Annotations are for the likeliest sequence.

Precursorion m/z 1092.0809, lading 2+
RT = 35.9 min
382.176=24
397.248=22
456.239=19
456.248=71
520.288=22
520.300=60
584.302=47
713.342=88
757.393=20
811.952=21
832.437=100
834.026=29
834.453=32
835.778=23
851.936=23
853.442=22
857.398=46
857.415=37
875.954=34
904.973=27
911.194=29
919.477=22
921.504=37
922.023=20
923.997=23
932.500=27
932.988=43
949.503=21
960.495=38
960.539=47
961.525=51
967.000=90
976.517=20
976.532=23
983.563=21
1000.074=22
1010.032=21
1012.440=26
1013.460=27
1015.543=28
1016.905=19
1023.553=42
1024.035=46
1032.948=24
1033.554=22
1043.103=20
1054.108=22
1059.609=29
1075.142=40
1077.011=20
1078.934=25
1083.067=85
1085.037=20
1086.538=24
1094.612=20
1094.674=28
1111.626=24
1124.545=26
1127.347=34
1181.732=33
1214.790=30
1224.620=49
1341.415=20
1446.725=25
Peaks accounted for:
456.248 → b4
520.300 → y5
584.302 → b5
713.342 → b6
832.437 → y8
857.398 → b8
875.954 → b17++
923.997 → b18-NH3++
932.500 → b18++
960.539 → y9
967.000 → b19-H2O++
976.517 → y19-NH3++
1023.553 → b20-H2O++
1024.035 → b20-NH3++
1059.609 → y10
1083.067 → prec-H2O++
1124.545 → b11
Putative peptide: DVQLQESGPGLVKPSQSLSLT
ID confidence: 99%
Calculated mass: 2182.1481 Da
Mass error: -0.4 ppm
Matched intensity: 41%
Bond coverage: 10 of 20
Order taken from the database: D1-L4, S7-G8, P9-L11, P14-Q16, S19-T21

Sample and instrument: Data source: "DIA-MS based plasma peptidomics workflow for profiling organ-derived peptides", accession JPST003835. Sample: Mus musculus. Sample conditions: material: liver; extract: endogenous peptide extract. The peptides were analyzed without enzymatic digestion. Acquisition was done on timsTOF HT.